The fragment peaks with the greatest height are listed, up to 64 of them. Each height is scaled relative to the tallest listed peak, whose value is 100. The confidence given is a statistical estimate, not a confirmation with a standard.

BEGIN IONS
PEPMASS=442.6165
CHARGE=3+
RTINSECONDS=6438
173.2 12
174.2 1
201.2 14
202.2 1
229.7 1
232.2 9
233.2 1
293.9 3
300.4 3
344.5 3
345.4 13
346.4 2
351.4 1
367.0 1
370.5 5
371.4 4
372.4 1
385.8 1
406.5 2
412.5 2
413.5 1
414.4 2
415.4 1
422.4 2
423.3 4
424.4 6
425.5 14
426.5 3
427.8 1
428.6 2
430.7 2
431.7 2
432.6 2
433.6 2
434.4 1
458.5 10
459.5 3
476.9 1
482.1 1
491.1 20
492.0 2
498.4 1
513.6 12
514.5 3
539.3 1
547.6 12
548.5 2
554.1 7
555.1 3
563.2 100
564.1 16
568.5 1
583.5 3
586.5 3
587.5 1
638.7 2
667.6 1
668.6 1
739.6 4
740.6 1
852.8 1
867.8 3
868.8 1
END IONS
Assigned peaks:
  173.2 y3++ or a2
  201.2 b2
  232.2 y2
  293.9 y5++
  300.4 b3
  344.5 y6++
  345.4 y3
  370.5 b7++
  425.5 b8-H2O++
  458.5 y4
  459.5 y4 iso1
  491.1 b9++
  513.6 y9++
  547.6 b10++
  554.1 y10-H2O++
  563.2 y10++
  586.5 y5
  587.5 y5 iso1
  739.6 b7
  740.6 b7 iso1
  867.8 b8
  868.8 b8 iso1
Hits:
* SLVKPITQLLGR isolated at M+1	90%
Modified residues: none; Molecular formula: C60H109N17O16; Theoretical neutral mass: 1323.8238 Da; Matched intensity: 74%; Precursor neutral mass: 1324.828 Da (M+1 peak); Order not fixed by the main ion series: S1-L2, K4-I6, G11-R12

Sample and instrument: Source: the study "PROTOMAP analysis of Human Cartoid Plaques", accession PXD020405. The analysed material came from Homo sapiens. Sample conditions: material: carotid atherosclerotic plaque tissue; clinical group: carotid atherosclerosis; method: SDS-PAGE in-gel tryptic digest, label-free LC-MS/MS; fraction: gel band 3. The proteins underwent trypsin digestion. Fragmentation method: CID. The fragment scans are low resolution (about ±0.5 m/z).